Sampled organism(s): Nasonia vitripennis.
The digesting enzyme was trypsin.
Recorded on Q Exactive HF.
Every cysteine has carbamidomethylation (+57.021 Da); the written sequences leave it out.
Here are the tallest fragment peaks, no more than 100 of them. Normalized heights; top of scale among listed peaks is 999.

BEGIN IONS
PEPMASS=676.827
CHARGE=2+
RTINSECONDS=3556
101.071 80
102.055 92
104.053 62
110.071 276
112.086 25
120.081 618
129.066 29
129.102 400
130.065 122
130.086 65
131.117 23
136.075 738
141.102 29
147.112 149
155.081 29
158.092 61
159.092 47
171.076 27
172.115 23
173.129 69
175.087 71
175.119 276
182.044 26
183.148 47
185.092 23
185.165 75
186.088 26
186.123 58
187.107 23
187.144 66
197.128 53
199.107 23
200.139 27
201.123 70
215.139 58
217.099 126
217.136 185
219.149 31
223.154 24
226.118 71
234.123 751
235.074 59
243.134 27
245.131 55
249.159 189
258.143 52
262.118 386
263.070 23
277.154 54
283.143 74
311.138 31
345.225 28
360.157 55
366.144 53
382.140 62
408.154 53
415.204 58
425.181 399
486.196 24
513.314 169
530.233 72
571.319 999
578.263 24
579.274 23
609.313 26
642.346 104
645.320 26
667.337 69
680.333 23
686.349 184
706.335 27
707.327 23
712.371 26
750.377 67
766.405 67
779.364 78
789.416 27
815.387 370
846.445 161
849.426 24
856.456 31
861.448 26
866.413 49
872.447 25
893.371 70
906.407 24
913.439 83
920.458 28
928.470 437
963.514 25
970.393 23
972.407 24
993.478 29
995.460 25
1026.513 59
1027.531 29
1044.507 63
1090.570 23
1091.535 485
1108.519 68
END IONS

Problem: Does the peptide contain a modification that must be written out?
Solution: Modifications to report: none.

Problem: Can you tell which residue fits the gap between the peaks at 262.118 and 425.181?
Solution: The two peaks differ by 163.063; this matches tyrosine (Y), residue mass 163.063.

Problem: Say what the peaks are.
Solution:
175.119: y1
345.225: y3
571.319: y5
686.349: y6
815.387: y7
928.470: y8
1091.535: y9
262.118: b2
425.181: b3
158.092: y1-17
277.154: y5-18^2+
408.154: b3-17
234.123: a2
215.139: int IE-28
243.134: int IE
283.143: int FY-28
311.138: int FY
102.055: immonium E
112.086: immonium R-17
120.081: immonium F
136.075: immonium Y

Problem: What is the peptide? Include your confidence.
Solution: NFYIEDPEVAR (99%)